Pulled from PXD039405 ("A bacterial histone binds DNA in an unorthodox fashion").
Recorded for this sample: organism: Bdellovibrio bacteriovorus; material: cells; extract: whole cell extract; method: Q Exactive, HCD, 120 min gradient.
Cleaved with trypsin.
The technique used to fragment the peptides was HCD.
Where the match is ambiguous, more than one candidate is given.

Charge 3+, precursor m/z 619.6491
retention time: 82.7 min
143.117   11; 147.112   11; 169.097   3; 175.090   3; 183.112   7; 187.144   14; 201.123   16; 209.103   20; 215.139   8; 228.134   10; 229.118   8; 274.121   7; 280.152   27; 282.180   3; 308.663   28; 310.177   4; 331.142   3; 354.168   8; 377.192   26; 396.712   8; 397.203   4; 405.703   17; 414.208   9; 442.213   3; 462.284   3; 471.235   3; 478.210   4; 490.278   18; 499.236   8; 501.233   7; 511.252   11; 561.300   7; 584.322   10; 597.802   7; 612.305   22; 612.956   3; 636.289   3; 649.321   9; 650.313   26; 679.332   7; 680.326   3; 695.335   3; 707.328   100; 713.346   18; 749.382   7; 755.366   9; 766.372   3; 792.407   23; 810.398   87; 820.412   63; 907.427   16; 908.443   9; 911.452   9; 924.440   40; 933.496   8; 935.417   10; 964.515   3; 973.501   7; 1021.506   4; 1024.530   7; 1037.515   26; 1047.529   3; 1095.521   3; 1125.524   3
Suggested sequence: HAPALC(cam)GIINPTTNSYK (prob. 0.99)
Mods: carbamidomethylation on C6 | Formula: C81H129N23O25S | Monoisotopic mass: 1855.9251 Da | Backbone bonds with an ion: 13 of 16 | Residues the ladder does not order: H1-A2, P3-A4
Peak labels: y1 (147.112); internal AP (169.097); b2 (209.103); internal IN (228.134); internal LC(cam) (274.121); internal PAL (282.180); y2 (310.177); internal LC(cam)G (331.142); b7^2+ (354.168); b4 (377.192); y3 (397.203); y7^2+ (405.703); internal PALC(cam) (442.213); a5 (462.284); b5 (490.278); internal PALC(cam)G (499.236); internal PTTNS (501.233); y4 (511.252); b6 (650.313); a7 (679.332); y6-H2O (695.335); b7 (707.328); y6 (713.346); y7 (810.398); b8 (820.412); y8 (924.440); b9 (933.496); y9 (1037.515); b10 (1047.529)